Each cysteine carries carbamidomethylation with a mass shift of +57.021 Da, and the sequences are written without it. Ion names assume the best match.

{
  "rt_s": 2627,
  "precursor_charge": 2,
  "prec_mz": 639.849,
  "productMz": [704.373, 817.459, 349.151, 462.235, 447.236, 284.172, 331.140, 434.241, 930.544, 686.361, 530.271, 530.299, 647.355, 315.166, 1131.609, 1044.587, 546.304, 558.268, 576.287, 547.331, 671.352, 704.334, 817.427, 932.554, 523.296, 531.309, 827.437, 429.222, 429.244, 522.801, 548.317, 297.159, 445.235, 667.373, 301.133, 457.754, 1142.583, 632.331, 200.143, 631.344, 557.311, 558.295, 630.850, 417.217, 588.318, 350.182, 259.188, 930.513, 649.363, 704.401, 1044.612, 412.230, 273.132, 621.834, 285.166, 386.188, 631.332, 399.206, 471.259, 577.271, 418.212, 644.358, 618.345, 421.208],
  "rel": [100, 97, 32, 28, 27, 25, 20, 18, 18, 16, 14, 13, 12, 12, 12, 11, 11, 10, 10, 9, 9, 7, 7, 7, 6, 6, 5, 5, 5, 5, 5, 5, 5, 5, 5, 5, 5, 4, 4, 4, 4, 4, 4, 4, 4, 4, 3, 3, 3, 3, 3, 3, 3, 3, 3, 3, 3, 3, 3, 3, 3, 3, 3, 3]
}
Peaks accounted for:
y2: 284.172
y3: 447.236
y4: 546.304
y5: 647.355
y6: 704.373
y7: 817.459
y8: 930.544
y9: 1044.587
y9^2: 522.801
y10: 1131.609
b3: 349.151
b4: 462.235
y3-H2O: 429.222
y6-H2O: 686.361
b3-H2O: 331.140
b5-H2O: 557.311
b5-NH3: 558.295
a4: 434.241
prec-NH3^2: 631.332
SNL-H2O internal: 297.159
SNL internal: 315.166
GTVY internal: 421.208
Leading candidate: FSNLLGTVYHK - very high, 99%
Formula: C60H91N15O16; Monoisotopic mass: 1277.6768 Da; Intensity explained: 68%; Bond coverage: 9 of 10; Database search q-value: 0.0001; Precursor neutral mass: 1277.683 Da

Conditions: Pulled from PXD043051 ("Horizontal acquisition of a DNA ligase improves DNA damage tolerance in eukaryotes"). Sample: Adineta vaga. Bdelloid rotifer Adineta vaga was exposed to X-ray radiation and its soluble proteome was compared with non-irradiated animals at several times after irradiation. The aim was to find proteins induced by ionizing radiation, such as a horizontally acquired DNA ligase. The sample: material: whole animal soluble protein extract. Protease: trypsin. The data come from timsTOF Pro.